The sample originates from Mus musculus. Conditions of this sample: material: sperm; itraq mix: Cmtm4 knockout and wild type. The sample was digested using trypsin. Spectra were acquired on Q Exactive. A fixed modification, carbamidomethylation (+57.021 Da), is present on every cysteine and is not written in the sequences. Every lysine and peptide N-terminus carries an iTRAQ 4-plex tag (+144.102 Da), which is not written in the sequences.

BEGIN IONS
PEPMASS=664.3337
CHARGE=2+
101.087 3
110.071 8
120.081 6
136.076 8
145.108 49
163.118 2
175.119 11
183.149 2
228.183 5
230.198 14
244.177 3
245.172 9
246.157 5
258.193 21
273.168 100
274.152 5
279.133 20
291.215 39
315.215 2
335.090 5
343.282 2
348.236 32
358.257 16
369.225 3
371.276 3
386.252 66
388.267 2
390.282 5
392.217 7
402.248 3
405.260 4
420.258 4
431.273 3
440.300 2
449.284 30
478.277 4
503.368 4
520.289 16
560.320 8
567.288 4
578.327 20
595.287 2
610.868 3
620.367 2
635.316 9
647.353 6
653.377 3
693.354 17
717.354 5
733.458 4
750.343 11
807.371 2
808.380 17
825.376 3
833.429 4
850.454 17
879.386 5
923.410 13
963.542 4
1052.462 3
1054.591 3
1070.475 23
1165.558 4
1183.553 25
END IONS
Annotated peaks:
291.215: y1
348.236: y2
449.284: y3
578.327: y4
693.354: y5
808.380: y6
923.410: y7
1070.475: y8
258.193: b1
405.260: b2
520.289: b3
635.316: b4
750.343: b5
879.386: b6
431.273: y3-H2O
560.320: y4-H2O
1052.462: y8-H2O
230.198: a1
120.081: Imm-F
145.108: tag ion
Plausible peptides:
  LFDDDETGK, secure
Chemical formula: C52[13C]6H90N12[15N]2O21; Theoretical neutral mass: 1326.6547 Da; Precursor error: -1.4 ppm; Matched intensity: 46%; Backbone bonds with an ion: 8 of 8; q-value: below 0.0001; Order not shown by the fragments: none